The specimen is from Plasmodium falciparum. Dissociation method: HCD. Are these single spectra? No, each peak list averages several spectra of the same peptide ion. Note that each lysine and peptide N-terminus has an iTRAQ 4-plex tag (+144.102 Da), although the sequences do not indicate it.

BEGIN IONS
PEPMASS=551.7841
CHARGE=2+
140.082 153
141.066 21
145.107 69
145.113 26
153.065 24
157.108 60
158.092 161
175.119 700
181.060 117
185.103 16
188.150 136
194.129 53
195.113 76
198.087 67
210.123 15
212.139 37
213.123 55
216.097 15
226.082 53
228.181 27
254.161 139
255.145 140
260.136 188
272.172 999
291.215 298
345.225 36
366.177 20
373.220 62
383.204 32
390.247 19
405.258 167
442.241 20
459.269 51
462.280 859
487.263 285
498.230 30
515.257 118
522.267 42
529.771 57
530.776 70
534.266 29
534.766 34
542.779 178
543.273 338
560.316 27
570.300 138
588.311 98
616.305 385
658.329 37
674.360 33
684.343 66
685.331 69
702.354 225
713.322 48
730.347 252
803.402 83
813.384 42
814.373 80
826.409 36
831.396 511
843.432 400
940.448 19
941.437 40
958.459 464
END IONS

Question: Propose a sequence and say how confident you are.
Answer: {"DLNTNEPR": "almost certain, 99%"}

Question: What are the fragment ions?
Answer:
mz,ion
175.119,y1
272.172,y2
515.257,y4
616.305,y5
730.347,y6
843.432,y7
260.136,b1
373.220,b2
487.263,b3
588.311,b4
702.354,b5
831.396,b6
157.108,y1-H2O
158.092,y1-NH3
254.161,y2-H2O
255.145,y2-NH3
383.204,y3-H2O
498.230,y4-NH3
713.322,y6-NH3
826.409,y7-NH3
570.300,b4-H2O
684.343,b5-H2O
685.331,b5-NH3
813.384,b6-H2O
814.373,b6-NH3
345.225,a2
459.269,a3
560.316,a4
674.360,a5
803.402,a6
542.779,parent-H2O 2+
543.273,parent-NH3 2+
198.087,internal NT-H2O
216.097,internal NT
145.107,cleaved tag